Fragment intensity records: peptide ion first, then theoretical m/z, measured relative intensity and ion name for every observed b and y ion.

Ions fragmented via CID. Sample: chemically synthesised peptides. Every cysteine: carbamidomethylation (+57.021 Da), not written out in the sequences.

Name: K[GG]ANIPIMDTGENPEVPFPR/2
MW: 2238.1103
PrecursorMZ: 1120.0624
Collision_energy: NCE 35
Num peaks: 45
314.182 2 b2
419.240 3 y3
428.225 14 b3
516.293 100 y4
541.309 80 b4
542.775 7 y9²⁺
578.295 4 b10²⁺
615.361 34 y5
621.809 2 y11²⁺
638.362 6 b5
642.816 2 b11²⁺
679.323 1 y12²⁺
699.838 1 b12²⁺
744.404 6 y6
744.843 4 y13²⁺
748.364 1 b13²⁺
751.446 14 b6
801.385 11 y14²⁺
812.885 2 b14²⁺
841.457 71 y7
849.911 10 y15²⁺
862.420 1 b15²⁺
882.487 15 b7
910.946 2 b16²⁺
955.500 29 y8
963.475 13 y17²⁺
984.480 1 b17²⁺
997.514 23 b8
998.993 25 y18²⁺
1033.007 2 b18²⁺
1084.542 9 y9
1098.561 12 b9
1141.564 16 y10
1155.583 2 b10
1242.611 35 y11
1284.625 11 b11
1357.638 16 y12
1398.668 23 b12
1488.679 17 y13
1601.763 2 y14
1624.764 6 b14
1698.816 87 y15
1723.832 27 b15
1811.900 4 y16
1925.943 3 y17

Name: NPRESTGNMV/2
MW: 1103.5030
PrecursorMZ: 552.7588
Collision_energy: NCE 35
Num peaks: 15
249.127 8 y2
368.204 3 b3
420.191 10 y4
428.699 12 b8²⁺
494.219 100 b9²⁺
495.737 10 y9²⁺
497.247 4 b4
521.239 12 y5
584.279 9 b5
685.326 11 b6
737.313 2 y7
742.348 4 b7
856.391 19 b8
893.415 1 y8
987.431 3 b9

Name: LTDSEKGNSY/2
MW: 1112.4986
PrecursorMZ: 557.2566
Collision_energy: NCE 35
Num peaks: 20
182.081 15 y1
215.139 28 b2
269.113 16 y2
330.166 6 b3
417.198 6 b4
423.204 2 b8²⁺
440.178 2 y4
450.191 4 y8²⁺
466.720 18 b9²⁺
500.715 8 y9²⁺
546.241 7 b5
568.273 11 y5
674.336 6 b6
697.315 11 y6
731.357 1 b7
784.347 21 y7
845.400 25 b8
899.374 100 y8
932.432 36 b9
1000.422 13 y9

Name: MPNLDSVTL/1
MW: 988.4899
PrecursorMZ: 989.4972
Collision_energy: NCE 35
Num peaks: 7
343.143 4 b3
456.228 11 b4
571.254 46 b5
658.286 12 b6
757.355 100 b7
761.404 4 y7
858.457 66 y8

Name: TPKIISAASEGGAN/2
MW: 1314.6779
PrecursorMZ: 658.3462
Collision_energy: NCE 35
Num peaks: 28
261.119 4 y3
318.141 13 y4
327.203 7 b3
435.258 1 b9²⁺
440.287 22 b4
447.183 14 y5
499.779 3 b10²⁺
528.290 9 b11²⁺
534.215 78 y6
553.371 82 b5
556.801 35 b12²⁺
559.296 3 y12²⁺
592.320 100 b13²⁺
605.253 38 y7
607.822 2 y13²⁺
640.403 99 b6
676.290 23 y8
711.440 54 b7
763.322 65 y9
782.477 96 b8
869.509 26 b9
876.406 13 y10
989.490 3 y11
998.552 38 b10
1055.573 14 b11
1112.595 18 b12
1117.585 2 y12
1183.632 17 b13